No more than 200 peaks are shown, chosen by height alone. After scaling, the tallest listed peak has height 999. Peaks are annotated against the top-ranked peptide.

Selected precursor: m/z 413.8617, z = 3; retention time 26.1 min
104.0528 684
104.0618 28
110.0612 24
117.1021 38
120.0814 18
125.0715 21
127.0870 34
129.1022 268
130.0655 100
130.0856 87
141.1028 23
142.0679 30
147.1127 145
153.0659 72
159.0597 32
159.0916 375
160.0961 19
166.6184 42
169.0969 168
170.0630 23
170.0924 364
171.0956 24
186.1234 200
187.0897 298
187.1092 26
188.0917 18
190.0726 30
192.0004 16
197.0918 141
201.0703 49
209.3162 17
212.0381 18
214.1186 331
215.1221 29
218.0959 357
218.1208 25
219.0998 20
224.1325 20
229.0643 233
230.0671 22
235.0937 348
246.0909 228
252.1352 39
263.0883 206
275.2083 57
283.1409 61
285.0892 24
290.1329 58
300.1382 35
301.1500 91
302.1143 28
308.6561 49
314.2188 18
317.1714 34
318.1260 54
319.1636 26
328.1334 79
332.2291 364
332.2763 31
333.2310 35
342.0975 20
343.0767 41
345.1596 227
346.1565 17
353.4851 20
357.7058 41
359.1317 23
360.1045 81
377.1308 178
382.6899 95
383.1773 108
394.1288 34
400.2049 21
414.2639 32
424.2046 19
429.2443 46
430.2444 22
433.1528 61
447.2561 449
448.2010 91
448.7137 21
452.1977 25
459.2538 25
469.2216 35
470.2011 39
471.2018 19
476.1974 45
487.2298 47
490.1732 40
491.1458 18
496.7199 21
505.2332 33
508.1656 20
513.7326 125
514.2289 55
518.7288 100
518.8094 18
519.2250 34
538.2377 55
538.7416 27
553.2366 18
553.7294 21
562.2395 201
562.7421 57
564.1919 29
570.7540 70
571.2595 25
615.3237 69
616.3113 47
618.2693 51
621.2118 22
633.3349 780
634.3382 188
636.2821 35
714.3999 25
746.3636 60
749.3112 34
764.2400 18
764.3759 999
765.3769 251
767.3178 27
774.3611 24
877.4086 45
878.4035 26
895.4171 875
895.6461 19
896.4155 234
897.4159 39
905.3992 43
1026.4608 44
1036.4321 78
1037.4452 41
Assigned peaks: 147.1127 y1 +K | 275.2083 y2 +K | 332.2291 y3 +G | 166.6184 y3²⁺ | 447.2561 y4 +D | 224.1325 y4²⁺ | 633.3349 y5 +W | 317.1714 y5²⁺ | 764.3759 y6 +M | 382.6899 y6²⁺ | 895.4171 y7 +M | 1026.4608 y8 +M | 513.7326 y8²⁺ | 570.7540 y9²⁺ +N | 214.1186 b2 +VN | 345.1596 b3 +M | 476.1974 b4 +M | 129.1022 y1-H2O | 130.0856 y1-NH3 | 314.2188 y3-H2O | 429.2443 y4-H2O | 615.3237 y5-H2O | 616.3113 y5-NH3 | 308.6561 y5-NH3²⁺ | 746.3636 y6-H2O | 877.4086 y7-H2O | 562.2395 y9-NH3²⁺ | 197.0918 b2-NH3 | 328.1334 b3-NH3 | 186.1234 a2 | 218.0959 internal-NM-CO | 235.0937 internal-MM-CO | 246.0909 internal-NM | 263.0883 internal-MM | 290.1329 internal-MW-CO | 301.1500 internal-DGK | 302.1143 internal-WD | 318.1260 internal-MW | 377.1308 internal-NMM | 394.1288 internal-MMM | 433.1528 internal-MWD | 487.2298 internal-WDGK | 490.1732 internal-MWDG | 564.1919 internal-MMWD | 104.0528 imm(M) | 159.0916 imm(W) | 160.0961 imm(W) M+1 | 215.1221 b2 M+1 | 219.0998 internal-NM-CO M+1 | 333.2310 y3 M+1 | 430.2444 y4-H2O M+1 | 562.7421 y9-NH3²⁺ M+1 | 571.2595 y9²⁺ M+1 | 634.3382 y5 M+1 | 765.3769 y6 M+1 | 896.4155 y7 M+1 | 897.4159 y7 M+2
Best match: VNMMMWDGKK - near certain
Modified residues: none
Matched intensity: 74%
Bonds covered: 9 of 9
Protein's organism: Cellulophaga lytica
Observed mass: 1238.563 Da
Order not fixed by the main ion series: none

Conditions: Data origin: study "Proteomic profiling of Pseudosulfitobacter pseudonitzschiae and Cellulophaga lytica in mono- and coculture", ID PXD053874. The study covers Cellulophaga lytica and Pseudosulfitobacter pseudonitzschiae. Sample conditions: material: cells from agar colonies; medium: RMAR agar (1.2% agar). Cleavage enzyme: trypsin. Tandem mass spectra were obtained on Orbitrap Exploris 480 by means of HCD fragmentation.